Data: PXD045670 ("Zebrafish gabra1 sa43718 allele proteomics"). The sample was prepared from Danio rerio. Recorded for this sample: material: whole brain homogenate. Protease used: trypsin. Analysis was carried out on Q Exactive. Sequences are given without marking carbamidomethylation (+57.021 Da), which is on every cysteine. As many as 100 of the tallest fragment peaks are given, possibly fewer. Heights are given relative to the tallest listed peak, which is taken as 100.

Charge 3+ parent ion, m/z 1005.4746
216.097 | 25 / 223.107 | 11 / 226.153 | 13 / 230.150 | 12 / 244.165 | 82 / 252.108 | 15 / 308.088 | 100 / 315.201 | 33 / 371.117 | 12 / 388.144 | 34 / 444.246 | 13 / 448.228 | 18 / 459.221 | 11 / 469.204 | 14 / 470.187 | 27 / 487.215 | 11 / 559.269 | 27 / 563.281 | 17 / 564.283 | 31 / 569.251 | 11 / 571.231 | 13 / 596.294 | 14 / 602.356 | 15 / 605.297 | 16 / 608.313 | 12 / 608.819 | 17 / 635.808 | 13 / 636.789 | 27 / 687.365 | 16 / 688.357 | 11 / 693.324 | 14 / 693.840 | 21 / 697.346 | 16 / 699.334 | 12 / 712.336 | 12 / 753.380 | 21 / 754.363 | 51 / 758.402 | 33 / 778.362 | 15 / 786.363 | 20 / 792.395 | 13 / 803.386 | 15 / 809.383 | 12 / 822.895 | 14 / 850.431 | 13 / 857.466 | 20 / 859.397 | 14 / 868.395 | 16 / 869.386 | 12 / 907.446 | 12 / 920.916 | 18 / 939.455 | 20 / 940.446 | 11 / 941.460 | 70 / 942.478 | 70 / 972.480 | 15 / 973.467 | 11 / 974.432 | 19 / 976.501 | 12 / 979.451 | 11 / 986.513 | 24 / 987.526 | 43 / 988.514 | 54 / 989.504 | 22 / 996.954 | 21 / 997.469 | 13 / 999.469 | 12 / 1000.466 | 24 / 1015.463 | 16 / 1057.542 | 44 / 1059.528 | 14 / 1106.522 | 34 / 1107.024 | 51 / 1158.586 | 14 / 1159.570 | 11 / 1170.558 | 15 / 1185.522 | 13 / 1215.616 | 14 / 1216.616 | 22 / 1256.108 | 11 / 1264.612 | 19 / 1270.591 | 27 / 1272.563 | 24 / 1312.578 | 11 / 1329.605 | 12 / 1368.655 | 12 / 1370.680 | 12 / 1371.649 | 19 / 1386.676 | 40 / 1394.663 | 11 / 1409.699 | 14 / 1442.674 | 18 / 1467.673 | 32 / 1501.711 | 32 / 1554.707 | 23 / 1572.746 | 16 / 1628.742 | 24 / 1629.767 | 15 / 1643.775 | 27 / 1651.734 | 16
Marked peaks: b2 = 216.097, y2-H2O = 226.153, internal TK = 230.150, y2 = 244.165, y3 = 315.201, b4-NH3 = 371.117, b4 = 388.144, y4 = 444.246, a5 = 459.221, b5-H2O = 469.204, b5-NH3 = 470.187, b5 = 487.215, y5 = 559.269, internal PDGEAV = 569.251, y12++ = 608.313, y12++ iso1 = 608.819, b13++ = 636.789, y6 = 687.365, y14++ = 693.840, y7 = 758.402, y16-NH3++ = 778.362, b8-NH3 = 786.363, b8 = 803.386, y8 = 857.466, y19++ = 907.446, b21++ = 979.451, y9 = 986.513, b10-H2O = 997.469, precursor-H2O+++ = 999.469, y21++ = 1000.466, b10 = 1015.463, y10 = 1057.542, y23++ = 1106.522, y23++ iso1 = 1107.024, y11 = 1158.586, y24++ = 1170.558, y12 = 1215.616, y26-NH3++ = 1256.108, y26++ = 1264.612, b13 = 1272.563, y14-H2O = 1368.655, b14 = 1371.649, y14 = 1386.676, b15 = 1442.674, y15 = 1501.711, y16 = 1572.746, b17 = 1628.742, y17 = 1643.775
Candidates, best first: {"TNGDVSTKPDGEAVAADGNGTAEVAKDEAPK": "very strong, 99%"}
Modifications: none
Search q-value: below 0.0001
From protein: MARCKS-related protein 1-A (marcksl1a, Q6PD99)
Location: 31-61
Species: Danio rerio
Measured neutral mass: 3013.402 Da